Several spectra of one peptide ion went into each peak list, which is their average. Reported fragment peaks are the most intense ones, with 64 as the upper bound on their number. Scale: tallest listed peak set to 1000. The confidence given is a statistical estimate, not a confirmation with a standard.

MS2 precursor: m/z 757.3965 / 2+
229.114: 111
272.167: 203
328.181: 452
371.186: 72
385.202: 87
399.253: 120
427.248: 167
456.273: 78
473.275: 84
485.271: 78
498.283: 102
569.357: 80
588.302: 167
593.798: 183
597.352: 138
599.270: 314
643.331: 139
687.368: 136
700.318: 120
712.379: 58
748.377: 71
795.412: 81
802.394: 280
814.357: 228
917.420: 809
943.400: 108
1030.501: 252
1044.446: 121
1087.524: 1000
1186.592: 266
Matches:
- IDVVGIDDVDNLAR (99%)
PTMs: none
Theoretical neutral mass: 1512.7784 Da
Intensity explained: 77%
Fragment matches: 229.114 (b(2)); 328.181 (b(3)); 371.186 (int. DVVG); 385.202 (int. VGID); 399.253 (a(4)); 427.248 (b(4)); 473.275 (y(4)); 569.357 (a(6)); 588.302 (y(5)); 593.798 (y(11)++); 597.352 (b(6)); 643.331 (y(12)++); 687.368 (y(6)); 712.379 (b(7)); 748.377 (precursor-H2O++); 802.394 (y(7)); 917.420 (y(8)); 1030.501 (y(9)); 1087.524 (y(10)); 1186.592 (y(11))

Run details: Species sampled: Zea mays. The experiment used CID for fragmentation.